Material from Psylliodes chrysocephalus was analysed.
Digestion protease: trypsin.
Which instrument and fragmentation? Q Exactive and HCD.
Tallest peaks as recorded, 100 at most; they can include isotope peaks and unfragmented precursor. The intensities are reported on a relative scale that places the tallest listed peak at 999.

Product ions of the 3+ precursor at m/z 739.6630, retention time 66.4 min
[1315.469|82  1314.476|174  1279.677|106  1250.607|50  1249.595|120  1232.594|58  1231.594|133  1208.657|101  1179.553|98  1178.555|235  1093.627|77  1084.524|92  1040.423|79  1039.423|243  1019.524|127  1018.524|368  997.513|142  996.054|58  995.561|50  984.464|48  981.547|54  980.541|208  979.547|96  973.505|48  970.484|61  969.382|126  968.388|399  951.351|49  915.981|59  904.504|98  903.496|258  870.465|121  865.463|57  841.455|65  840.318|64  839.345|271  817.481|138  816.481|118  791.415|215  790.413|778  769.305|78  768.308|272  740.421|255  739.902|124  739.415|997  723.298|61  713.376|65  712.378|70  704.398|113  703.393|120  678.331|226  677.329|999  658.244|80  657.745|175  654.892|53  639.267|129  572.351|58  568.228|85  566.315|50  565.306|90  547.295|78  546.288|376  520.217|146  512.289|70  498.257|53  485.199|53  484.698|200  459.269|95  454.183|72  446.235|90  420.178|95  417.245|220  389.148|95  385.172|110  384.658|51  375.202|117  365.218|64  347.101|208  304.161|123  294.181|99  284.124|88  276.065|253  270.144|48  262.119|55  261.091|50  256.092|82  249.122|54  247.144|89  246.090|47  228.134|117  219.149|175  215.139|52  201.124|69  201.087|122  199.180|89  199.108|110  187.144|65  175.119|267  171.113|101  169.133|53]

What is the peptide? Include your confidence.
NMAHNAEAEAC[+57.0215]DLLMEIER, 99%

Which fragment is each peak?
175.119,y1 +R
304.161,y2 +E
417.245,y3 +I
546.288,y4 +E
677.329,y5 +M
790.413,y6 +L
903.496,y7 +L
1018.524,y8 +D
1178.555,y9 +C[+57.0215]
1249.595,y10 +A
246.090,b2 +NM
454.183,b4 +AH
568.228,b5 +N
639.267,b6 +A
768.308,b7 +E
384.658,b7(2+)
839.345,b8 +A
420.178,b8(2+)
968.388,b9 +E
484.698,b9(2+)
1039.423,b10 +A
520.217,b10(2+)
1314.476,b12 +C[+57.0215]D
657.745,b12(2+)
201.087,internal AE
261.091,internal ME
276.065,internal C[+57.0215]D
347.101,internal AC[+57.0215]D
389.148,internal C[+57.0215]DL
485.199,b9(2+) iso1
547.295,y4 iso1
658.244,b12(2+) iso1
678.331,y5 iso1
769.305,b7 iso1
791.415,y6 iso1
904.504,y7 iso1
1019.524,y8 iso1
1040.423,b10 iso1
1179.553,y9 iso1
1250.607,y10 iso1
1315.469,b12 iso1

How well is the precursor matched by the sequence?
Error +0.5 ppm vs. calculated m/z 739.6626.